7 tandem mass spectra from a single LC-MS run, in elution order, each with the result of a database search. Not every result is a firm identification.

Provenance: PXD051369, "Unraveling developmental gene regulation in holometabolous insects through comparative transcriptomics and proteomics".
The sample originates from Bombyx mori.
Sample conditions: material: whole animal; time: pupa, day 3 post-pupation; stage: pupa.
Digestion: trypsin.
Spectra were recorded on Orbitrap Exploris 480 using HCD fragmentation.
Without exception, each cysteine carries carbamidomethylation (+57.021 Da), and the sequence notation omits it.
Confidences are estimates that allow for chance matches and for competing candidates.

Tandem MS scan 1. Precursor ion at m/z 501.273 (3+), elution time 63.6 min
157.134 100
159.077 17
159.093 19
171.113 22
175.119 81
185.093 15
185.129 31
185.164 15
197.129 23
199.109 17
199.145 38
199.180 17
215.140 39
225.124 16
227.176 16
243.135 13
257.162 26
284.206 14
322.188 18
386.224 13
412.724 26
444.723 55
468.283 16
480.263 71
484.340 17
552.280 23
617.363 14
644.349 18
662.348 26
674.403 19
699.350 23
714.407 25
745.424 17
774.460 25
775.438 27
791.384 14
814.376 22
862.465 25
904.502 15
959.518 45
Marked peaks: 157.13 [a2] | 185.13 [b2] | 480.26 [y8++] | 662.35 [y5] | 775.44 [y6] | 862.47 [y7] | 959.52 [y8]
Assignment: ALELDPSLEETRK selected as M+1
Assignment confidence: strong, 85%
Next best: nothing close

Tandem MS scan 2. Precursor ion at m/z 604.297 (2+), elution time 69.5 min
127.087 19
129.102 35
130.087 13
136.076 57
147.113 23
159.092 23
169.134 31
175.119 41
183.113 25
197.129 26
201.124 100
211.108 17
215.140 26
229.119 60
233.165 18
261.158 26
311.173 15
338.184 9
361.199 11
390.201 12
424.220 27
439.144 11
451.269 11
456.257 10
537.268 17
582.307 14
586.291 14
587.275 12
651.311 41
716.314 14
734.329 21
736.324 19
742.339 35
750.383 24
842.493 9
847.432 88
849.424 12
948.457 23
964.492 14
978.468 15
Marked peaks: 129.10 [y1-H2O] | 130.09 [y1-NH3] | 147.11 [y1] | 169.13 [internal PV-CO] | 197.13 [internal PV] | 201.12 [a2] | 211.11 [b2-H2O] | 229.12 [b2] | 261.16 [y3] | 311.17 [internal PVN] | 390.20 [y4] | 424.22 [y8++] | 537.27 [y5] | 651.31 [y6] | 750.38 [y7] | 847.43 [y8] | 978.47 [y9]
Assignment: EVMPVNFEGGK selected as M+1
Assignment confidence: very strong, 99%
Next best: nothing close

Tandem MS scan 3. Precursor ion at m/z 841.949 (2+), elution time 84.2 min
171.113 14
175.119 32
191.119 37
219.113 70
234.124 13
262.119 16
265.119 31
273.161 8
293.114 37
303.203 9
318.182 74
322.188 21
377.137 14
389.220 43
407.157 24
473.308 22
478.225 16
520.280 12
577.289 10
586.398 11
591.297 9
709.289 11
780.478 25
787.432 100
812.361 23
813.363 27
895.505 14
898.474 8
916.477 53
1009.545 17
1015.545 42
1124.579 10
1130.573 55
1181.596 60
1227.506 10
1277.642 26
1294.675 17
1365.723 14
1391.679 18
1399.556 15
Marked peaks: 171.11 [internal VA] | 191.12 [a2] | 219.11 [b2] | 303.20 [y3] | 318.18 [b3] | 389.22 [b4] | 473.31 [y5] | 586.40 [y6] | 591.30 [y12++] | 780.48 [y8] | 895.51 [y9] | 1009.55 [y10] | 1124.58 [y11] | 1181.60 [y12] | 1277.64 [y13-NH3] | 1294.68 [y13] | 1365.72 [y14]
Assignment: AFVAIGDNN[Deamidated]GHIGLGVK
Assignment confidence: very strong, 98%
Next best: nothing close

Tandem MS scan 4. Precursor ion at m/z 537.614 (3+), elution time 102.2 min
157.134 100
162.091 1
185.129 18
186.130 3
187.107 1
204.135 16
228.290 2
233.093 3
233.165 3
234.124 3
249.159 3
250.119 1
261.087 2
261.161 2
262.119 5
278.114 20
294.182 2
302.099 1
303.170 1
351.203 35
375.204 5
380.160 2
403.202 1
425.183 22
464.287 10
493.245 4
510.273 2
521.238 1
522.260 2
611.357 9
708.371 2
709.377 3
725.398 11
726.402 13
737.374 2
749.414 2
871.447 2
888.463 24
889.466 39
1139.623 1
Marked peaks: 204.14 [y3++] | 261.16 [y4++] | 294.18 [y2] | 749.41 [y6]
Assignment: AADDVFNKIDNIFK selected as M+1
Assignment confidence: weak, 55%
Next best: nothing close

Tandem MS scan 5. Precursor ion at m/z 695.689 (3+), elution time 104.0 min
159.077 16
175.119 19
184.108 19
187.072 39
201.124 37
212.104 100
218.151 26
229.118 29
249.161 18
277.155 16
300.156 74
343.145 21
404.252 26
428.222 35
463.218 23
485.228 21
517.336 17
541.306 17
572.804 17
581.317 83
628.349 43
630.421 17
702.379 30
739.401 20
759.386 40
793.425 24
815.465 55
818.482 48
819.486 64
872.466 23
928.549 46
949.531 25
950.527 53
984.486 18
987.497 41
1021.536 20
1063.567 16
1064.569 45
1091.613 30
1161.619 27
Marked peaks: 428.22 [y4] | 541.31 [y5] | 628.35 [y6] | 739.40 [b7] | 759.39 [y7] | 872.47 [y8] | 984.49 [b9] | 987.50 [y9]
Assignment: VPLDVNTMNIDLMSISGHK selected as M+1
Assignment confidence: strong, 90%
Next best: nothing close

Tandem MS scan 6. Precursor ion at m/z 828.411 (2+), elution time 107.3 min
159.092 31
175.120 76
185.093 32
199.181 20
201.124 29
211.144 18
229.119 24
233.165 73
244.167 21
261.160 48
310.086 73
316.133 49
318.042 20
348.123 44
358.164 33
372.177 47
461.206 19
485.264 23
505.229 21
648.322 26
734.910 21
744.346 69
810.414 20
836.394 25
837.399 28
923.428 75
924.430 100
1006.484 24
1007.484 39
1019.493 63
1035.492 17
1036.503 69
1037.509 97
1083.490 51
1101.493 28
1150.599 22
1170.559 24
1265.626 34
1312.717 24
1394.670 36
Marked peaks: 175.12 [y1] | 233.17 [a2] | 261.16 [b2] | 358.16 [internal LED] | 505.23 [b4] | 648.32 [y5] | 836.39 [y7] | 837.40 [y7 M+1] | 923.43 [y8] | 924.43 [y8 M+1] | 1019.49 [y9-NH3] | 1036.50 [y9] | 1037.51 [y9 M+1]
Assignment: FLEDLLSSTALCER selected as M+2
Assignment confidence: very strong, 99%
Next best: nothing close

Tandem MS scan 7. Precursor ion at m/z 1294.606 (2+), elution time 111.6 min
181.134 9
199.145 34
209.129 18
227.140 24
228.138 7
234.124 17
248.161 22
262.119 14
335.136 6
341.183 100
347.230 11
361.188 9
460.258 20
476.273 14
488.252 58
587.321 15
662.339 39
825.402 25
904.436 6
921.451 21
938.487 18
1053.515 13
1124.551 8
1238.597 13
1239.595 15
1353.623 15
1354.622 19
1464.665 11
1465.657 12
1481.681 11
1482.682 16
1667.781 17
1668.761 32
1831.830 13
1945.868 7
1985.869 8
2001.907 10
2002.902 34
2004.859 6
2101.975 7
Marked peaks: 199.15 [a2] | 209.13 [b2-H2O] | 227.14 [b2] | 234.12 [internal NF-CO] | 248.16 [y2] | 262.12 [internal NF] | 335.14 [internal GNY] | 341.18 [b3] | 347.23 [y3] | 361.19 [internal NFV] | 460.26 [a4] | 476.27 [y4] | 488.25 [b4] | 587.32 [b5] | 662.34 [y6] | 825.40 [y7] | 921.45 [b8] | 938.49 [y8] | 1053.52 [y9] | 1124.55 [y10] | 1238.60 [y11] | 1239.60 [y11 M+1] | 1353.62 [y12] | 1354.62 [y12 M+1] | 1464.67 [b12] | 1465.66 [b12 M+1] | 1481.68 [y13] | 1482.68 [y13 M+1] | 2001.91 [y17]
Assignment: [Acetyl]-AINFVGNYWQDNADLYGEEVTK
Assignment confidence: strong, 90%
Next best: nothing close